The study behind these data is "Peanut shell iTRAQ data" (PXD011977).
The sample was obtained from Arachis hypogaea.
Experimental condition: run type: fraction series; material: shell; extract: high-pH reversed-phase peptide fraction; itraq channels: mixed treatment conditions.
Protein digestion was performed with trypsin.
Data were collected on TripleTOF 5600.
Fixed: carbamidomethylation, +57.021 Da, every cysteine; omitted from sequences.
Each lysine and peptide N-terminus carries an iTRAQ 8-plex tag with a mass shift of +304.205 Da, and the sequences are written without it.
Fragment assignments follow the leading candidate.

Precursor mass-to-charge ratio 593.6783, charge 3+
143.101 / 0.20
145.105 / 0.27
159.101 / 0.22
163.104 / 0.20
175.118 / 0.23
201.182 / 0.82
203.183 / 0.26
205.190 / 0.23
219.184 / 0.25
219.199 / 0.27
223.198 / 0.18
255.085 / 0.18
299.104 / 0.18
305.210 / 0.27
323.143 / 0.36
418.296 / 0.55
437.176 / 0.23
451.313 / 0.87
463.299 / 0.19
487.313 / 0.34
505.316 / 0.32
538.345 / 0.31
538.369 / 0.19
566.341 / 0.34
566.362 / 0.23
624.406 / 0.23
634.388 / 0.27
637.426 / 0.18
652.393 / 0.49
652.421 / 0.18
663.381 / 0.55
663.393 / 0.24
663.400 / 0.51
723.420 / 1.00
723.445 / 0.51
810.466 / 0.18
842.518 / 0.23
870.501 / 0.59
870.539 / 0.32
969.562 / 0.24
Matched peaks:
mz,ion
451.313,y1
870.501,b5
418.296,b1
723.445,b4
663.400,y3
652.393,b3
566.341,y2
487.313,b2-H2O
634.388,b3-H2O
305.210,intact tag
969.562,b6
624.406,a3
810.466,y4
Peptide: LSFAFVFPDK
Match confidence: 99%
Elemental formula: C73[13C]14H131N17[15N]2O20
Calculated monoisotopic mass: 1778.0228 Da
Mass error: -5.5 ppm
Share of listed intensity explained: 40%
Backbone bonds with an ion: 8 of 9
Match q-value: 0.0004
Observed mass: 1778.013 Da